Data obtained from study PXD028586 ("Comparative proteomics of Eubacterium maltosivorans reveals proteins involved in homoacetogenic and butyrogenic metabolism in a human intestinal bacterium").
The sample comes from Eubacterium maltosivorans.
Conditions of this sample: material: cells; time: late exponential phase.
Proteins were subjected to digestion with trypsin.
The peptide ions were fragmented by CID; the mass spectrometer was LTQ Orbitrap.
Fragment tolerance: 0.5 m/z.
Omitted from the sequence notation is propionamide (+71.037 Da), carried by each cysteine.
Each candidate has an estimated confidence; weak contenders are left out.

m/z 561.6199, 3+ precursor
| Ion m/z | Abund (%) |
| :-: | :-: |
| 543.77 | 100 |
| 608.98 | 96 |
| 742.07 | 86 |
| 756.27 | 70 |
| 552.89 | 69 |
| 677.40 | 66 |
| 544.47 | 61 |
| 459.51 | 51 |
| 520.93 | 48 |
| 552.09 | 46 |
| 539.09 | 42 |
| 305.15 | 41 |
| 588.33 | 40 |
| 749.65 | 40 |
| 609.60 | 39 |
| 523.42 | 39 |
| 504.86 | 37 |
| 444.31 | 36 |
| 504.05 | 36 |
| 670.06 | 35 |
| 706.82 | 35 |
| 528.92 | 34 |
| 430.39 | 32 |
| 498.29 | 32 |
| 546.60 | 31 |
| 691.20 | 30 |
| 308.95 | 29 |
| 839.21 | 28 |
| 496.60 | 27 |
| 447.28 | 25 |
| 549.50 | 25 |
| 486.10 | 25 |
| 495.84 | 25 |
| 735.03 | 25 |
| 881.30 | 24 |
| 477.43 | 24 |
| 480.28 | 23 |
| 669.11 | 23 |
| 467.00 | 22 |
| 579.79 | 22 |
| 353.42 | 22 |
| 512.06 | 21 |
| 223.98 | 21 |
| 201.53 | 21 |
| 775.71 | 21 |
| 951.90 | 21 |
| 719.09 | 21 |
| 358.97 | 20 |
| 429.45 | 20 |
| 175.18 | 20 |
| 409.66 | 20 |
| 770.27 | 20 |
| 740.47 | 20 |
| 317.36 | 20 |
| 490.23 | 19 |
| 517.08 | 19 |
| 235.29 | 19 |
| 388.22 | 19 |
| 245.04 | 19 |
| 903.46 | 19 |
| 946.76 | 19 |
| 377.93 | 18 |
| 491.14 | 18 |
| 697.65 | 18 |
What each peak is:
  175.18 y1 +R
  459.51 y4 +GVK
  588.33 y5 +E
  495.84 y9++
  608.98 y11++ +PE
  677.40 y12++ +H
  742.07 y13++ +E
  528.92 y14+++ +T
  881.30 b8
  691.20 b13++
Ranking: {"VTEHPEGMTIEGVKR": 0.99}
Modifications: none; Chemical formula: C71H119N21O24S; Calculated monoisotopic mass: 1681.8458 Da; Mass error: -4.7 ppm; Explained intensity: 23%; Backbone bonds with an ion: 10 of 14; Protein match: 3-phosphoshikimate 1-carboxyvinyltransferase (aroA, A0A4P9CBH4); Position in protein: 357-371; Residues whose order the peaks leave open: P5-E6, G7-M8, T9-I10, G12-V13